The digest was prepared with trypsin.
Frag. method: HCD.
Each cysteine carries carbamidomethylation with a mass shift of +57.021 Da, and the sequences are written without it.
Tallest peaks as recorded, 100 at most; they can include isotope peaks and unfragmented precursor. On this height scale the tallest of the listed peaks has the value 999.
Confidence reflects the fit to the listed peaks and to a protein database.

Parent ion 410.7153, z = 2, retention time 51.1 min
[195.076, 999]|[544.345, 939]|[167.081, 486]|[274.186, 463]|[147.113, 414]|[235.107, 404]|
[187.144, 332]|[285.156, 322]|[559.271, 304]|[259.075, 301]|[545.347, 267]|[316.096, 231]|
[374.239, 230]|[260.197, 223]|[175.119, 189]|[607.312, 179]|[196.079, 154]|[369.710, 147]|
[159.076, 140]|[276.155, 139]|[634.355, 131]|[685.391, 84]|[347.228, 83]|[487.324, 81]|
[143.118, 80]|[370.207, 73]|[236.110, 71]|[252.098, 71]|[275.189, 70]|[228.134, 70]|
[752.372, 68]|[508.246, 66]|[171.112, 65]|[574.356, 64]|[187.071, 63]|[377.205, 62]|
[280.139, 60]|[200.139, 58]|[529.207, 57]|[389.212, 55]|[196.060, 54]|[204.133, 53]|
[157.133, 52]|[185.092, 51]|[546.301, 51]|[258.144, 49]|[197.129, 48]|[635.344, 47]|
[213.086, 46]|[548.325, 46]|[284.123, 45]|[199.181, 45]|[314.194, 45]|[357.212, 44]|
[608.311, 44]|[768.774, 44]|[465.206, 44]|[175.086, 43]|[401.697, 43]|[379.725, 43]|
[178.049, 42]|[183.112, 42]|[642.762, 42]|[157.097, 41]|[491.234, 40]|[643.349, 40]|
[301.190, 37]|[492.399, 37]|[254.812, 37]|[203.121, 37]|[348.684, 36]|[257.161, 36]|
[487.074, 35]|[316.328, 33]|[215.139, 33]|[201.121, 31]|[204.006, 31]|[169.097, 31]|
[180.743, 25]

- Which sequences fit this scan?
  EM[Oxidation]GLNIK 99%

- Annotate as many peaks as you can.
  147.113 y1 +K
260.197 y2 +I
374.239 y3 +N
487.324 y4 +L
544.345 y5 +G
357.212 y3-NH3
213.086 b2-CH4SO
259.075 b2-H2O
316.096 b3-H2O
285.156 GLN internal
545.347 y5 isotope

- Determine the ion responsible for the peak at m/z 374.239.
  The signal at m/z 374.239 corresponds to y3, namely the last 3 residues (NIK), charge 1+.

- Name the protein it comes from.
  Dihydrolipoyl dehydrogenase (AZI86_10120, A0A150WSB0, Bdellovibrio bacteriovorus), residues 69 to 75; number of other genes with the same peptide: 1.